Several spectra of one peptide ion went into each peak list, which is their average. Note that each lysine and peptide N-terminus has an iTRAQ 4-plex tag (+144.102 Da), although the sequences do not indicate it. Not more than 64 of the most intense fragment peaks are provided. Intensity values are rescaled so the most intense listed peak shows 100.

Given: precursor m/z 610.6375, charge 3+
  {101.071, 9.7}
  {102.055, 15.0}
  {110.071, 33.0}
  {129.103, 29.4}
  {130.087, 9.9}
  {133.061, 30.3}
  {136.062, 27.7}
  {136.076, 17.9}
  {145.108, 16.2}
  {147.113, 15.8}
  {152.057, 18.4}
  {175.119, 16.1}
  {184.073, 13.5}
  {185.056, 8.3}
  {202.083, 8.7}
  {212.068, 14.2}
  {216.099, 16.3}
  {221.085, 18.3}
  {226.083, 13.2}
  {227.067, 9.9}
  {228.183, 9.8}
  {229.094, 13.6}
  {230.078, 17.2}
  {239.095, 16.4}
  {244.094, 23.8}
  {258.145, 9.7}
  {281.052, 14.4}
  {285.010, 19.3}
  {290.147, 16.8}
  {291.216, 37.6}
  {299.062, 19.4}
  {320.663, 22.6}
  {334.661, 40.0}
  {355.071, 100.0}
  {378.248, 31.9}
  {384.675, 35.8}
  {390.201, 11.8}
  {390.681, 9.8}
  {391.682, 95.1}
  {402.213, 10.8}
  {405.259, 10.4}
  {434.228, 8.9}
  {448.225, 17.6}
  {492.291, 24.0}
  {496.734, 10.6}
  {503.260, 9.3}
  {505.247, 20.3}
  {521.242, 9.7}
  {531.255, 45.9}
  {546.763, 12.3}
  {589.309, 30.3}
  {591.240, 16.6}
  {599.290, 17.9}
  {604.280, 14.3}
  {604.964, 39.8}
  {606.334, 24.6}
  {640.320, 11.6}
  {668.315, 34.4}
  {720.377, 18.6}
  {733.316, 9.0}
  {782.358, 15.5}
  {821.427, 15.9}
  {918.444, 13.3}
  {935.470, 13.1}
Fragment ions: imm. Q = 101.07, imm. E = 102.06, imm. H = 110.07, cleaved tag = 145.11, int. NS-H2O = 184.07, int. NS = 202.08, int. NT = 216.10, int. NN = 229.09, y1 = 291.22, b4++ = 334.66, y2 = 378.25, b5++ = 391.68, b2 = 402.21, b6++ = 448.23, y3 = 492.29, b7-NH3++ = 496.73, a3 = 503.26, b7++ = 505.25, b3 = 531.26, b8-H2O++ = 546.76, y4-NH3 = 589.31, b9-NH3++ = 604.28, p-NH3+++ = 604.96, y4 = 606.33, a4 = 640.32, b4 = 668.32, y5 = 720.38, b5 = 782.36, y6 = 821.43, y7-NH3 = 918.44, y7 = 935.47
Peptide: QEEHNLNTNNNSK
Confidence: 0.99
Competing matches: none
Mods: only the fixed ones
Matched intensity: 53%
Backbone bonds with an ion: 11 of 12
Order not fixed by the main ion series: Q1-E2

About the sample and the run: The biological material was derived from Plasmodium falciparum. Precursor fragmentation: HCD.